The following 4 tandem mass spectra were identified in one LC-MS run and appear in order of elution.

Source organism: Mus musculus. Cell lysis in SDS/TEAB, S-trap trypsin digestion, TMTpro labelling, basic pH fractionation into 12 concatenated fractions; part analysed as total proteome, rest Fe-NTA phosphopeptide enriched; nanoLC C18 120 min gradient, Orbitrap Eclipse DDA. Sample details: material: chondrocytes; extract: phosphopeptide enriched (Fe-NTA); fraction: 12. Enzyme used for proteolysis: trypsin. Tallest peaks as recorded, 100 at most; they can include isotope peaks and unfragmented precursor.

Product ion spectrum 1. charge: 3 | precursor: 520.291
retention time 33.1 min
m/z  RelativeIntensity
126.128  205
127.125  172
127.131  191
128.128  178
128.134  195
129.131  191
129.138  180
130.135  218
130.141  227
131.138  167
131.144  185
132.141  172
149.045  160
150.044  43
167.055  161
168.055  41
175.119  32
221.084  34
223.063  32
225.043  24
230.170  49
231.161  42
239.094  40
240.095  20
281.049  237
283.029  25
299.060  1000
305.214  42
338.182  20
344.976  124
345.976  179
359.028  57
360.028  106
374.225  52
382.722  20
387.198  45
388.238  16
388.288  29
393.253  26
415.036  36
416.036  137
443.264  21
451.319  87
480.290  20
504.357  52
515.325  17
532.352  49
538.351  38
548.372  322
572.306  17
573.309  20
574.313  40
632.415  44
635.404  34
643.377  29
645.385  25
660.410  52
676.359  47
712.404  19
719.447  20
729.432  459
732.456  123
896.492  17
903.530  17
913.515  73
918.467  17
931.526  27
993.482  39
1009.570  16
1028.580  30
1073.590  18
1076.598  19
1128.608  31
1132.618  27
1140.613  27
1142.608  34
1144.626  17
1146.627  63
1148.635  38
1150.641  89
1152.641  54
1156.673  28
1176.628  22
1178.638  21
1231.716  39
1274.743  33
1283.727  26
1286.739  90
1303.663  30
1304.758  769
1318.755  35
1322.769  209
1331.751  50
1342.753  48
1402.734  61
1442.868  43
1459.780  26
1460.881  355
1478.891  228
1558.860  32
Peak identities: y1 (451.319), y2 (548.372), y3 (635.404), y4 (732.456), b1^2 (231.161), b2 (532.352), b3 (660.410), b2-NH3 (515.325), b3-NH3 (643.377), b4-H3PO4 (729.432), b6-H3PO4 (913.515), b6-H2O (993.482), a2 (504.357), a3 (632.415), precursor (1558.860), intact tag (305.214), reporter (126.128), reporter (127.125), reporter (127.131), reporter (128.128), reporter (128.134), reporter (129.131), reporter (129.138), reporter (130.135), reporter (130.141), reporter (131.138), reporter (131.144), reporter (132.141)
Candidate peptides:
* (tmtpro)-RAQS(ph)PSPK(tmtpro) - 0.99
PTMs: a TMTpro tag on the N-terminus, phosphorylation on S4 and a TMTpro tag on K8; Elemental formula: C52[13C]14H114N15[15N]4O21P

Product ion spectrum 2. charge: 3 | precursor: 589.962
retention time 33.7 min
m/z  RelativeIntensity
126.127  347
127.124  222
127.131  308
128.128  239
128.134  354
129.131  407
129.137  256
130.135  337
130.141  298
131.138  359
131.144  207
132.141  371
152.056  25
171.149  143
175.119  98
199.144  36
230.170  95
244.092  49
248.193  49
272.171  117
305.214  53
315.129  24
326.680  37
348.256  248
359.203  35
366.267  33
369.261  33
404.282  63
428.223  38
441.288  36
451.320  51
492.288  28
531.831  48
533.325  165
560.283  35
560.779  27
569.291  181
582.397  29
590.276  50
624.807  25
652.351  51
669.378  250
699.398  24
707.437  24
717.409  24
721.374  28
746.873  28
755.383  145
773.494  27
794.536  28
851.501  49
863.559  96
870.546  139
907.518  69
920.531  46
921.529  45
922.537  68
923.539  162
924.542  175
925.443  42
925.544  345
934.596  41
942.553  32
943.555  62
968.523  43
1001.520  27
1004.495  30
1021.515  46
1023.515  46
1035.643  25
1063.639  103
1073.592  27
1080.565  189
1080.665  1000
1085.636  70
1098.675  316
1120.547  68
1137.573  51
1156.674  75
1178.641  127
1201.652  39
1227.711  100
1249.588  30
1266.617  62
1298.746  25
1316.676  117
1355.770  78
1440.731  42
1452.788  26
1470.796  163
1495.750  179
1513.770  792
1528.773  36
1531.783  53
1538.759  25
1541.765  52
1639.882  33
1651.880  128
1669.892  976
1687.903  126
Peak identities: y1 (175.119), y2 (272.171), y3 (359.203), y6 (669.378), b1 (404.282), b2 (533.325), b4 (717.409), y6-NH3 (652.351), y6-NH3^2 (326.680), y11-H3PO4 (1137.573), y11-H3PO4^2 (569.291), y12-H3PO4 (1266.617), b4-H2O (699.398), b7-H3PO4 (1001.520), intact tag (305.214), reporter (126.127), reporter (127.124), reporter (127.131), reporter (128.128), reporter (128.134), reporter (129.131), reporter (129.137), reporter (130.135), reporter (130.141), reporter (131.138), reporter (131.144), reporter (132.141)
Candidate peptides:
* (tmtpro)-VEPSSQS(ph)PGRSPR - 0.90
PTMs: a TMTpro tag on the N-terminus and phosphorylation on S7; Elemental formula: C64[13C]7H120N21[15N]2O27P

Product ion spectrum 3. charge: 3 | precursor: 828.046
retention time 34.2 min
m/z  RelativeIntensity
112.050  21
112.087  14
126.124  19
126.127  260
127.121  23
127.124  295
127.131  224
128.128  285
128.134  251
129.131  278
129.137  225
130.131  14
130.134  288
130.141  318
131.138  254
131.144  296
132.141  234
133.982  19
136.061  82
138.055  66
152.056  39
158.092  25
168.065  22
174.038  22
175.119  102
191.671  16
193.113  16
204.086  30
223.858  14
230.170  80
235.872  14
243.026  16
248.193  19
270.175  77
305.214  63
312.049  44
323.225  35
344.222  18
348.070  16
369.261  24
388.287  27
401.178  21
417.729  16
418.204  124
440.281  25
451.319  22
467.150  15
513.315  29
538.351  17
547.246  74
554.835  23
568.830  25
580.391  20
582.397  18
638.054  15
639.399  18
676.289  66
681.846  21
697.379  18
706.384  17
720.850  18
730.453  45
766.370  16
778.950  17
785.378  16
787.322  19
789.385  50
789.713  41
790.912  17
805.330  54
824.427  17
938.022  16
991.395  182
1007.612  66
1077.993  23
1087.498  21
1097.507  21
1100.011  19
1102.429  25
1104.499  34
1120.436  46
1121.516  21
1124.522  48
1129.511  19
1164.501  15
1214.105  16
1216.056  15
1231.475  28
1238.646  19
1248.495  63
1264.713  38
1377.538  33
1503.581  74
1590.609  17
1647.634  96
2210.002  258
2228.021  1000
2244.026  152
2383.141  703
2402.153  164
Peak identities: y1 (175.119), y4 (418.204), y5 (547.246), y6 (676.289), y7 (805.330), y9 (991.395), y10 (1120.436), y11 (1248.495), y12 (1377.538), b1^2 (369.261), b7^2 (681.846), y1-NH3 (158.092), y4-NH3 (401.178), y7-H2O (787.322), y10-H2O (1102.429), y11-NH3 (1231.475), y14-H3PO4 (1503.581), y15-H3PO4 (1590.609), y16-H3PO4 (1647.634), b5-H3PO4 (1007.612), b6-H3PO4^2 (568.830), b7-H3PO4 (1264.713), b8-H3PO4^2 (697.379), b9-NH3^2 (766.370), imm. R-NH3 (112.087), intact tag (305.214), reporter (126.124), reporter (126.127), reporter (127.121), reporter (127.124), reporter (127.131), reporter (128.128), reporter (128.134), reporter (129.131), reporter (129.137), reporter (130.131), reporter (130.134), reporter (130.141), reporter (131.138), reporter (131.144), reporter (132.141)
Candidate peptides:
* (tmtpro)-K(tmtpro)GSGS(ph)EQEGEEEEGGER - 0.90
* (tmtpro)-K(tmtpro)GS(ph)GSEQEGEEEEGGER - 0.05
PTMs: a TMTpro tag on the N-terminus, a TMTpro tag on K1 and phosphorylation on S5; Elemental formula: C84[13C]14H159N24[15N]4O44P

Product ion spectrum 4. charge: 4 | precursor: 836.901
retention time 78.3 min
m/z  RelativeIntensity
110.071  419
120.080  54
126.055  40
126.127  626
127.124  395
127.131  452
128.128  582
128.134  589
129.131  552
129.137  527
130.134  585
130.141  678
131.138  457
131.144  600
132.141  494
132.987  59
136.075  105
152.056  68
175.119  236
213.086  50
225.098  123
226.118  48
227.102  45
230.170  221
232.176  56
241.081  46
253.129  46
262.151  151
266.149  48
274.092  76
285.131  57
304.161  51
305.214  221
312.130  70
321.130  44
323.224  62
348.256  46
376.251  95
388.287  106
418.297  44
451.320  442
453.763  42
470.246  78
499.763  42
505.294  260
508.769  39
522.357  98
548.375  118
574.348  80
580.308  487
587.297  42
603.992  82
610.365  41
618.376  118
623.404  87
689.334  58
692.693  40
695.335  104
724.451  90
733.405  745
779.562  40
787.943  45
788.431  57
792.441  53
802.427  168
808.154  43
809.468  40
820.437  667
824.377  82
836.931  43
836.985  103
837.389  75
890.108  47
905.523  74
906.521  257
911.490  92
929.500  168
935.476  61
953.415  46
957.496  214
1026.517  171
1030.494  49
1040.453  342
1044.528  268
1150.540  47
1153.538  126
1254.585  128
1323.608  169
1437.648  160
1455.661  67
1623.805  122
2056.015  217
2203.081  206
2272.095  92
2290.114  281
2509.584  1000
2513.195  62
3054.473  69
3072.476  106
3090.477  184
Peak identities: y1 (175.119), y2 (304.161), y4 (580.308), y5 (695.335), y6 (824.377), y7 (953.415), y8 (1040.453), y9 (1153.538), y10 (1254.585), b1 (376.251), b2 (505.294), b3 (618.376), b4 (733.405), b5 (820.437), b6 (957.496), b7 (1044.528), b10^2 (689.334), b11^3 (603.992), y11-H3PO4 (1323.608), y12-H3PO4 (1437.648), y13-H3PO4^2 (935.476), y15-H3PO4 (2056.015), y16-H3PO4 (2203.081), y17-H3PO4 (2290.114), b5-H2O (802.427), b6-H2O^2 (470.246), b7-H2O (1026.517), b8-H2O^2 (587.297), b20-H2O^2 (1455.661), b22-H3PO4 (3072.476), a1 (348.256), a5 (792.441), a6 (929.500), SH internal (225.098), SHS internal (312.130), imm. H (110.071), imm. F (120.080), imm. Y (136.075), intact tag (305.214), reporter (126.127), reporter (127.124), reporter (127.131), reporter (128.128), reporter (128.134), reporter (129.131), reporter (129.137), reporter (130.134), reporter (130.141), reporter (131.138), reporter (131.144), reporter (132.141)
Candidate peptides:
* (tmtpro)-AEIDSHSFGEK(tmtpro)NS(ph)TLSEEDYIER - 0.95
PTMs: a TMTpro tag on the N-terminus, a TMTpro tag on K11 and phosphorylation on S13; Elemental formula: C128[13C]14H221N32[15N]4O54P